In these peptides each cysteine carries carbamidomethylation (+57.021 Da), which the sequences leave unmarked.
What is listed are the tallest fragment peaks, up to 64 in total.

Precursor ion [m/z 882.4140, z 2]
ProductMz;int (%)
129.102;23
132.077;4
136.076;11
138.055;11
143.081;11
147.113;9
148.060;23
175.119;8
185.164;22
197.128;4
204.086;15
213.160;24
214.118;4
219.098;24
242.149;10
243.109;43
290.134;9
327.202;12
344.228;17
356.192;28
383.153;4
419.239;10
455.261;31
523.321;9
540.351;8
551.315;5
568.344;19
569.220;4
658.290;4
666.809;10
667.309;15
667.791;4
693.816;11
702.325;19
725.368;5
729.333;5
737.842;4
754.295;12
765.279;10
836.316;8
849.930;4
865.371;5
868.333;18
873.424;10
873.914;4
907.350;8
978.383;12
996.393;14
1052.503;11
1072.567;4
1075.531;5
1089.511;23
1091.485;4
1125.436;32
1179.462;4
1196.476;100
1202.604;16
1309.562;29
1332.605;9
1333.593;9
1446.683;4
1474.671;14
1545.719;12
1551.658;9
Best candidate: VLNQIAEQNGGADAAAAE + a sodium ion in place of a proton (+21.982 Da) (site open)
How sure: 0.90
Measured neutral mass: 1762.813 Da
Identified fragments: {"y13": 1196.476, "int NQ": 243.109, "y12": 1125.436, "b4": 455.261, "y14": 1309.562, "int LNQ": 356.192, "y2": 219.098, "b2": 213.160, "y1": 148.060, "a2": 185.164, "b5": 568.344, "y10": 868.333, "b15": 1474.671, "y11": 996.393, "b3": 327.202, "y11-H2O": 978.383, "y9": 754.295, "b16": 1545.719, "int AA": 143.081, "int QI": 242.149, "b13": 1332.605, "y3": 290.134, "y16": 1551.658, "a5": 540.351, "b5-NH3": 551.315, "int AAA": 214.118, "a15": 1446.683, "y13-NH3": 1179.462, "y6": 569.220}

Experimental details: enzyme=trypsin.